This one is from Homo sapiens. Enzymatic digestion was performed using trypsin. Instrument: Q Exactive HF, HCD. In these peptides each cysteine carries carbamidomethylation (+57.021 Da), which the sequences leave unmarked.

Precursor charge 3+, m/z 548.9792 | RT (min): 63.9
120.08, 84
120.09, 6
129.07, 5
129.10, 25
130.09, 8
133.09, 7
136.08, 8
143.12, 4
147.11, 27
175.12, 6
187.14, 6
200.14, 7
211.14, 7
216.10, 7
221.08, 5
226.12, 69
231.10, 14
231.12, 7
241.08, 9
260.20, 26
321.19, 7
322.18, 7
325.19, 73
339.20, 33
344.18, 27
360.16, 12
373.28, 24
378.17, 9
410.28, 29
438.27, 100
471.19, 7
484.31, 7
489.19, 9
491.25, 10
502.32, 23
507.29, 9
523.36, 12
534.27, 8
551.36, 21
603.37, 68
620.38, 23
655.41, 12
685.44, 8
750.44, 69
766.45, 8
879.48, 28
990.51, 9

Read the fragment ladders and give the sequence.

The precursor sits at m/z 548.9792 with charge 3+, so the neutral mass is 1643.916 Da.

Here is the y series, read from the C-terminus and starting from water plus a proton (19.018):
y1 147.11: +128.09 = K
y2 260.20: +113.09 = L/I
y3 373.28: +113.08 = L/I
y4 502.32: +129.04 = E
y5 603.37: +101.05 = T
y6 750.44: +147.07 = F
y7 879.48: +129.04 = E
Step from the final y ion to the whole peptide (MH+): 765.44 = a stretch of undetermined residues

b series, N-terminal end first, starting from the mass of a proton (1.007):
b2 211.14: +210.13 = a gap that fits L/I + P (order open)
b3 339.20: +128.06 = Q
b4 438.27: +99.07 = V
b5 551.36: +113.09 = L/I
b7 766.45: +215.09 = a gap that fits N + T, or Q + S (order open)

Combined: [210.13 Da]QVL[215.09 Da]EFTELLK. These steps give only the mass of each gap. Read L as L or I.

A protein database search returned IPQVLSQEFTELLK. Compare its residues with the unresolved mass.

IP weighs 210.137, for the gap of 210.13.
SQ weighs 215.091, for the gap of 215.09.
Its calculated mass is 1643.913 Da, and the precursor gives 1643.916.

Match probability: 99%
Annotated peaks:
ion	m/z
b4	438.27
imm. F	120.08
internal PQV	325.19
y6	750.44
internal PQ	226.12
y5	603.37
b3	339.20
a4	410.28
y7	879.48
internal TEL	344.18
y1	147.11
y2	260.20
y1-H2O	129.10
y3	373.28
b6-H2O	620.38
y4	502.32
b5	551.36
internal EFT-H2O	360.16
a5	523.36
internal FTEL	491.25
internal EFT	378.17
y8-NH3	990.51
y1-NH3	130.09
b7	766.45
internal SQ	216.10
b3-H2O	321.19
y4-H2O	484.31
b2	211.14
y3^2	187.14